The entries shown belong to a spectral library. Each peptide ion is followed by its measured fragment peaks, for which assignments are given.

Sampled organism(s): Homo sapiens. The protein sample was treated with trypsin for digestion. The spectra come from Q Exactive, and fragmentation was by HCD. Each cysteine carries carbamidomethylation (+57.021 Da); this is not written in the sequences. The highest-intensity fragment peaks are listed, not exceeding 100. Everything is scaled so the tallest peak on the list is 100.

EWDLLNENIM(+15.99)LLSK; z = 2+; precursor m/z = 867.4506
157.062 17
159.093 14 immonium W
171.114 25
175.120 15
183.151 11
185.129 18
187.146 14
201.089 13
201.125 12
211.146 15
212.104 15
214.120 10
215.141 11
216.099 28
225.099 14
229.121 12
230.116 16
234.146 23 y2
255.147 12
261.162 16
272.173 12
284.199 28
288.136 24 a2
294.184 11
298.119 33 b2-H2O
313.189 18
314.170 25
325.154 12
343.163 15
347.232 10 y3
354.181 11
355.236 14
379.165 12
385.209 10
413.147 50 b3-H2O
431.159 36 b3
453.251 12
460.252 14
461.260 15
472.288 15
484.285 18
485.280 10
490.292 23
498.242 11
526.235 12 b4-H2O
527.244 13
533.807 20
568.813 10
569.316 14
571.357 12
574.348 14
585.300 18
591.324 11
607.358 20 y5
672.414 20
684.382 16
706.384 10
743.446 100
782.432 12
827.438 10
834.481 15 y7
842.516 51
844.446 12
852.965 13
853.463 34
901.483 11
903.174 11
941.196 17
941.516 30
941.851 16
961.498 12
963.523 18 y8
979.210 11
979.566 27
1004.076 14
1013.573 33 y9-CH4SO
1060.576 12
1066.596 19
1077.566 49 y9
1096.571 16
1117.647 11
1126.643 17
1127.629 11
1136.615 78
1137.620 80
1181.636 33
1182.655 31
1183.187 13
1183.637 18
1190.651 26 y10
1249.701 13
1250.711 17
1296.686 13
1303.741 12 y11
1354.746 10
1379.738 13
1418.770 11 y12
1419.749 12
1704.940 10
1705.925 21
Estimated probability: 99%

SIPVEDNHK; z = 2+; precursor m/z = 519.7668
110.072 7 immonium H
120.082 2
129.103 9 y1-H2O
130.087 4 y1-NH3
136.077 5
147.067 4
147.114 11 y1
149.046 50
159.045 1
167.056 12
168.057 2
169.134 18
172.072 2
173.129 43 a2
175.121 6
197.129 7
199.182 3
201.125 10 b2
221.086 8
223.064 8
225.046 4
228.135 1
233.096 2
237.124 19
239.096 7
241.084 2
241.116 2
260.199 7
261.092 9
265.121 5
278.145 1
281.053 57
281.091 3
284.173 3 y2
299.064 100
301.062 3
303.215 7
325.431 1
326.969 6
341.021 8
344.978 21
353.681 2
355.071 4
359.031 12
388.206 2
398.216 2 y3
402.190 2
410.703 4 y7-H2O++
411.200 6 y7-NH3++
415.039 34
419.709 60 y7++
435.725 2
458.733 1
467.720 2
469.737 4
502.272 13
513.247 4 y4
531.334 3
559.292 2
624.275 3 y5-H2O
642.286 13 y5
644.304 2
646.357 4
675.285 1
676.295 2
692.305 4 int PVEDNH
693.293 1
706.360 5
710.326 3
723.345 2 y6-H2O
741.353 13 y6
742.367 5
754.359 2
775.402 11
821.399 3
838.413 27 y7
938.474 2
1003.488 1
Estimated probability: 99%